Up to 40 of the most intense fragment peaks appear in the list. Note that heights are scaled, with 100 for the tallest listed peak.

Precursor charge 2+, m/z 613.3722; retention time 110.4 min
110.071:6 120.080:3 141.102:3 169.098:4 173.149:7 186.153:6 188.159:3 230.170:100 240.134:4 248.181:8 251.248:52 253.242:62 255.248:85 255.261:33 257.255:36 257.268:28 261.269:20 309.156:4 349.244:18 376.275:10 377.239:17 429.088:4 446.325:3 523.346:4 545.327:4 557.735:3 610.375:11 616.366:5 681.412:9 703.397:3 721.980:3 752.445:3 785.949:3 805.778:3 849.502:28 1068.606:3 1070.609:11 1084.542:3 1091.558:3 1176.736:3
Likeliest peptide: (+229.16)-FPAASFK(+229.16) 99%
Modified residues: a TMT 6/10/11-plex tag on the N-terminus and a TMT 6/10/11-plex tag on K7 | Elemental formula: C54[13C]8H94N10[15N]2O13 | Calculated mass: 1224.7272 Da | Mass error: +2.1 ppm | Share of listed intensity explained: 35% | Bonds covered: 6 of 6 | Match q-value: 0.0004 | Species: Cyprinodon variegatus
Interpreted peaks:
* 376.275 = y1 +K(+229.16)
* 523.346 = y2 +F
* 610.375 = y3 +S
* 681.412 = y4 +A
* 752.445 = y5 +A
* 849.502 = y6 +P
* 377.239 = b1 +(+229.16)-F
* 545.327 = b3 +PA
* 616.366 = b4 +A
* 703.397 = b5 +S
* 349.244 = a1
* 120.080 = immonium F
* 230.170 = whole tag

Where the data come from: Organism: Cyprinodon variegatus. Conditions of this sample: run type: fraction series; material: liver; sex: male; TMT mix: 5 ethinyl estradiol 100 ng/L pools and 5 solvent control (DMSO) pools; time: 7 days exposure. Peptides were generated by digestion with trypsin. Measurements were performed with LTQ Orbitrap Elite as the instrument.